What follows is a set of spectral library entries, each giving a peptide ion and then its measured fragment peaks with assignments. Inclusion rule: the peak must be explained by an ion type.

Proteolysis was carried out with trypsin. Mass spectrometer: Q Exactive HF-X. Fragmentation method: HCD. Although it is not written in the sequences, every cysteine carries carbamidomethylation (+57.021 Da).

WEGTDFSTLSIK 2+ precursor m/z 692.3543
[
Peak: 120.083 / 13 (F immonium)
Peak: 129.104 / 23 (y1-H2O)
Peak: 130.088 / 12 (y1-NH3)
Peak: 147.115 / 32 (y1)
Peak: 159.094 / 95 (W immonium)
Peak: 260.200 / 11 (y2)
Peak: 288.139 / 39 (a2)
Peak: 316.134 / 43 (b2)
Peak: 347.233 / 26 (y3)
Peak: 648.401 / 28 (y6)
Peak: 795.473 / 34 (y7)
Peak: 910.502 / 21 (y8)
Peak: 1011.549 / 13 (y9)
Peak: 1068.572 / 100 (y10)
Peak: 1197.615 / 30 (y11)
]
Posterior probability: 0.99

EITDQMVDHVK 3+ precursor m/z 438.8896
[
Peak: 101.073 / 18 (Q immonium)
Peak: 102.057 / 26 (a1)
Peak: 129.104 / 76 (y1-H2O)
Peak: 130.088 / 46 (y1-NH3)
Peak: 147.115 / 73 (y1)
Peak: 215.142 / 100 (a2)
Peak: 243.137 / 53 (b2)
Peak: 420.216 / 20 (y7-NH3²⁺)
Peak: 498.273 / 15 (y4)
Peak: 597.343 / 19 (y5)
Peak: 728.387 / 18 (y6)
Peak: 817.385 / 21 (b7)
]
Posterior probability: 0.98

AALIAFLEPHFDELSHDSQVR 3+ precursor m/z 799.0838
[
Peak: 143.083 / 13 (b2)
Peak: 175.121 / 11 (y1)
Peak: 199.183 / 46 (internal-LI-CO)
Peak: 201.126 / 9 (internal-LS)
Peak: 219.115 / 7 (internal-AF)
Peak: 227.178 / 32 (internal-LI)
Peak: 235.123 / 13 (internal-PH)
Peak: 256.169 / 87 (b3)
Peak: 298.218 / 8 (internal-ALI)
Peak: 332.201 / 11 (internal-IAF)
Peak: 341.260 / 13 (a4)
Peak: 369.254 / 17 (b4)
Peak: 440.293 / 8 (b5)
Peak: 489.288 / 17 (y4)
Peak: 587.364 / 8 (b6)
Peak: 735.352 / 18 (y12²⁺)
Peak: 783.879 / 100 (y13²⁺)
Peak: 828.407 / 11 (y7)
Peak: 839.396 / 14 (y14-H2O²⁺)
Peak: 848.400 / 12 (y14²⁺)
Peak: 904.943 / 19 (y15²⁺)
Peak: 978.479 / 41 (y16²⁺)
Peak: 1013.998 / 65 (y17²⁺)
Peak: 1070.539 / 22 (y9)
Peak: 1185.565 / 11 (y10)
Peak: 1332.631 / 11 (y11)
Peak: 1566.750 / 11 (y13)
]
Posterior probability: 0.99

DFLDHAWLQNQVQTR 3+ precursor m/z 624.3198
[
Peak: 101.073 / 36 (Q immonium)
Peak: 110.073 / 18 (H immonium)
Peak: 120.083 / 84 (F immonium)
Peak: 159.094 / 20 (W immonium)
Peak: 175.122 / 24 (y1)
Peak: 235.111 / 89 (a2)
Peak: 242.153 / 11 (internal-LQ)
Peak: 243.113 / 17 (internal-QN)
Peak: 253.096 / 8 (internal-DH)
Peak: 263.106 / 28 (b2)
Peak: 276.170 / 23 (y2)
Peak: 324.135 / 9 (internal-DHA)
Peak: 366.182 / 8 (internal-LDH)
Peak: 387.206 / 9 (y3-NH3)
Peak: 404.231 / 68 (y3)
Peak: 428.232 / 12 (y7-H2O²⁺)
Peak: 503.301 / 89 (y4)
Peak: 628.279 / 13 (b5)
Peak: 631.362 / 39 (y5)
Peak: 699.320 / 45 (b6)
Peak: 728.377 / 23 (y6-NH3)
Peak: 745.405 / 100 (y6)
Peak: 796.414 / 9 (y13-NH3²⁺)
Peak: 856.437 / 27 (y7-NH3)
Peak: 873.466 / 26 (y7)
Peak: 885.401 / 69 (b7)
Peak: 998.487 / 36 (b8)
Peak: 1126.553 / 14 (b9)
]
Posterior probability: 0.99